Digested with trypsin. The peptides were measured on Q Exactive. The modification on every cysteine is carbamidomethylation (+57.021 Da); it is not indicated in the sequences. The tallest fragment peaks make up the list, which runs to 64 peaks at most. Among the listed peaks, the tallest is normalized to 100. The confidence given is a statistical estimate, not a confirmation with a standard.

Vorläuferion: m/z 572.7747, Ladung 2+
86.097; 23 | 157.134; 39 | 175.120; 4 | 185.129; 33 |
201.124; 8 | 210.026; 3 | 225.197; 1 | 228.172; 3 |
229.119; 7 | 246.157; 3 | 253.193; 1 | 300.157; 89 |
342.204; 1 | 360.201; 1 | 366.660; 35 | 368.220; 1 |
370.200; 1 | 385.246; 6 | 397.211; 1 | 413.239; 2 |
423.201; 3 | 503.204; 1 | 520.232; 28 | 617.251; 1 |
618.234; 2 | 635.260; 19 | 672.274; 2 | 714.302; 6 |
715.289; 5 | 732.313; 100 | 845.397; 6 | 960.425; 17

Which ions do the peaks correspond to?
y1 = 175.120, y2 = 246.157, y3 = 360.201, y4 = 520.232, y5 = 635.260, y6 = 732.313, y6^2+ = 366.660, y7 = 845.397, y7^2+ = 423.201, y8 = 960.425, b2 = 185.129, b3 = 300.157, b4 = 413.239, y4-17 = 503.204, y5-17 = 618.234, y6-17 = 715.289, a2 = 157.134, a4 = 385.246, internal-LD-28 = 201.124, internal-LD = 229.119, internal-LDL = 342.204, immonium L/I = 86.097

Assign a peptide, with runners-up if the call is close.
1) ALDLPN[Deamidated]CNAR, very high, 99%

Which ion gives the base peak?
The signal at m/z 732.313 corresponds to y6, namely the last 6 residues (PNCNAR), charge 1+.

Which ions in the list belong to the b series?
b2, b3 and b4.

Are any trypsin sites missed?
No, none.